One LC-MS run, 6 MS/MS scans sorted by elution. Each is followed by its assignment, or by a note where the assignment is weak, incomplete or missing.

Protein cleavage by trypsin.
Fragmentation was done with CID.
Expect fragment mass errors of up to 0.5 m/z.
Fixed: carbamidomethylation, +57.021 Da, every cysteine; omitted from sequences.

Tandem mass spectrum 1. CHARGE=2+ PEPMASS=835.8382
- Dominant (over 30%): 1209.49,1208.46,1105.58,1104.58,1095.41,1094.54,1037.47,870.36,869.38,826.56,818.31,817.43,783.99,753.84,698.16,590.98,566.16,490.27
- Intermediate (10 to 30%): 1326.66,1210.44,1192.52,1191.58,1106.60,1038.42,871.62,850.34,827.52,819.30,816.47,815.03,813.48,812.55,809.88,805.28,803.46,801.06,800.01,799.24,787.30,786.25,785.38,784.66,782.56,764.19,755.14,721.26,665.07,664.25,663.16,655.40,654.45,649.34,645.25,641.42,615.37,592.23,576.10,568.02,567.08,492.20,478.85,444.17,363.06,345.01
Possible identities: {"DCSVNGPAGGGGGGGCYK via the M+1 peak": 0.99}
Modified residues: only the fixed ones
Theoretical neutral mass: 1668.6621 Da
Matched peaks: y_6 = 641.42, y_8 = 755.14, y_9 = 812.55, y_10 = 869.38, y_12 = 1037.47, y_13 = 1094.54, y_14 = 1208.46, y_15(2+) = 654.45, b_3 = 363.06, b_5 = 576.10, y_5-H2O = 566.16, y_14-NH3 = 1191.58, b_3-H2O = 345.01, b_4-H2O = 444.17, b_6-H2O = 615.37, y_7 or y_16(2+) = 698.16, precursor-H2O(2+) = 826.56, y_5-H2O M+1 = 567.08, y_10 M+1 = 870.36, y_12 M+1 = 1038.42, y_13 M+1 = 1095.41, y_14 M+1 = 1209.49

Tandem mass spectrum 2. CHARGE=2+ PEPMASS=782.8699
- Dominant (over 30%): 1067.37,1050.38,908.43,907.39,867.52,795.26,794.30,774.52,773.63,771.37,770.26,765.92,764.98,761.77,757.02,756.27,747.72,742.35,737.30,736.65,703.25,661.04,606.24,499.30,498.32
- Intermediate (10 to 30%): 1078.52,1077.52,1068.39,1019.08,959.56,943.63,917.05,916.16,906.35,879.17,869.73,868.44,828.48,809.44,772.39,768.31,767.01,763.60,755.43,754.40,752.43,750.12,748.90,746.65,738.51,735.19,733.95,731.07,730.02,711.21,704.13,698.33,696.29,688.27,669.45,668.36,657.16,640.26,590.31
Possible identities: {"GWDQGILGMCIGEK via the M+1 peak": 0.85}
Modified residues: only the fixed ones
Theoretical neutral mass: 1562.7221 Da
Matched peaks: y_5 = 606.24, y_6 = 737.30, y_7 = 794.30, y_8 = 907.39, y_10 = 1077.52, y_12(2+) = 661.04, b_6 = 657.16, b_7 = 770.26, b_6-NH3 = 640.26, b_8-H2O = 809.44, precursor-H2O(2+) = 773.63, y_7 M+1 = 795.26

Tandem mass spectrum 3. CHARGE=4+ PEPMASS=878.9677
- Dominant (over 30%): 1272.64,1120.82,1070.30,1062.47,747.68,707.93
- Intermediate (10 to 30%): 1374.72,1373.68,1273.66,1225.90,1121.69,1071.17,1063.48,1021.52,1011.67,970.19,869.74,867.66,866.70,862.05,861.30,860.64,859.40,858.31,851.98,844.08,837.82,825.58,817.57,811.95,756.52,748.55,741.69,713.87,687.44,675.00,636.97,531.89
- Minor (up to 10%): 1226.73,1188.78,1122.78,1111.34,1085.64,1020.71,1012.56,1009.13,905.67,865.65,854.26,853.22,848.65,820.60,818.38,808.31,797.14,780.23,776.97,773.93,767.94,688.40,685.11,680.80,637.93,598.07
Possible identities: {"RQPLGPKPGFMVEGTTIETVTPIPYDVVNDLK via the M+1 peak": 0.90}
Modified residues: none
Theoretical neutral mass: 3510.8432 Da
Matched peaks: y_6 = 687.44, y_9 = 1062.47, y_9(2+) = 531.89, y_11 = 1272.64, y_11(2+) = 636.97, y_12 = 1373.68, y_15(2+) = 851.98, b_17(2+) = 905.67, b_18(2+) = 970.19, b_19(2+) = 1020.71, b_20(2+) = 1070.30, b_20(3+) = 713.87, b_21(2+) = 1120.82, b_23(2+) = 1225.90, b_23(3+) = 817.57, b_19-H2O(2+) = 1011.67, b_21(3+) or b_14(2+) = 747.68, y_6 M+1 = 688.40, y_9 M+1 = 1063.48, y_11 M+1 = 1273.66, y_12 M+1 = 1374.72

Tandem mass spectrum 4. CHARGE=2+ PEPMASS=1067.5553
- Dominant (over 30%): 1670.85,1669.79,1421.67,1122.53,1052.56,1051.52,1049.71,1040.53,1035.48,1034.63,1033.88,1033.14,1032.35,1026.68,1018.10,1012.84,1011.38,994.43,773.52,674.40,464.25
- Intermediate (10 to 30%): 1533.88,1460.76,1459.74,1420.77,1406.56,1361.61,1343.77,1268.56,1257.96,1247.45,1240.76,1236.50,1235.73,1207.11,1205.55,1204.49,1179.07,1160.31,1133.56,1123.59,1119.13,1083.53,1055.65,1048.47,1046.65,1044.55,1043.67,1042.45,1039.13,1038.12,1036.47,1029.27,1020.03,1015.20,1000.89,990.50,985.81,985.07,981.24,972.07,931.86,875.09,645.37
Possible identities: {"WAGGEVLNALAYDVPIPGYK via the M+1 peak": 0.90}
Modified residues: none
Theoretical neutral mass: 2132.0942 Da
Matched peaks: y_4 = 464.25, y_6 = 674.40, y_7 = 773.52, y_9 = 1051.52, y_10 = 1122.53, y_11 = 1235.73, y_13 = 1420.77, y_14 = 1533.88, b_10 = 1011.38, b_14 = 1459.74, b_16 = 1669.79, b_10-NH3 = 994.43, y_10 M+1 = 1123.59, b_16 M+1 = 1670.85

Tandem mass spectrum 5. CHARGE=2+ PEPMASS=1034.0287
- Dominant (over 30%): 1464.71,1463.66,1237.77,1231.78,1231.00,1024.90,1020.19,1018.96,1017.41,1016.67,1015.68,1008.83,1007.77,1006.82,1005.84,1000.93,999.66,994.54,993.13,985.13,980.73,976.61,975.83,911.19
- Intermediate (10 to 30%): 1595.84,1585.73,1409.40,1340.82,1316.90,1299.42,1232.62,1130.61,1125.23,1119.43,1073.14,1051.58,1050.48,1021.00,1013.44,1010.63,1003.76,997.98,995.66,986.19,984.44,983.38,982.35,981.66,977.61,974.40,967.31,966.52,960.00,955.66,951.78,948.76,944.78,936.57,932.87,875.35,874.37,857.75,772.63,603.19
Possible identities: {"NMIIMPEMIGSVVGIYNGK via the M+1 peak": 0.99}
Modified residues: none
Theoretical neutral mass: 2065.0410 Da
Matched peaks: y_9 = 936.57, y_12 = 1237.77, y_14 = 1463.66, y_17(2+) = 911.19, y_18(2+) = 976.61, b_5 = 603.19, b_10 = 1130.61, b_15 = 1585.73, b_12-NH3 = 1299.42, y_14 M+1 = 1464.71

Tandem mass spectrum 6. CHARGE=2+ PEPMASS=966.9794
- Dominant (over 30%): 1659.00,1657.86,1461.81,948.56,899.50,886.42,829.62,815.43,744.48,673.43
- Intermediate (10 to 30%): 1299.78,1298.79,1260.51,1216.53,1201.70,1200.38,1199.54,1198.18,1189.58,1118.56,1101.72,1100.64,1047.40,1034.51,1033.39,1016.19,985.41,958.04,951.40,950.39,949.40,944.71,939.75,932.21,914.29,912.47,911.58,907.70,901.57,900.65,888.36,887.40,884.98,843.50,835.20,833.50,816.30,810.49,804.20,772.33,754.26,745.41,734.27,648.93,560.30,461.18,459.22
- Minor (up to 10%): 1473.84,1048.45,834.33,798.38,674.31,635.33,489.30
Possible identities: {"DVMDLVLLTQYFDTMK via the M+1 peak": 0.45, "VRVEATEDM(ox)AAARAAAER": 0.10}
Matched peaks for the first candidate: y_6 = 804.20, y_7 = 932.21, y_8 = 1033.39, b_4 = 461.18, b_6 = 673.43, b_8 = 899.50, b_6 M+1 = 674.31, b_8 M+1 = 900.65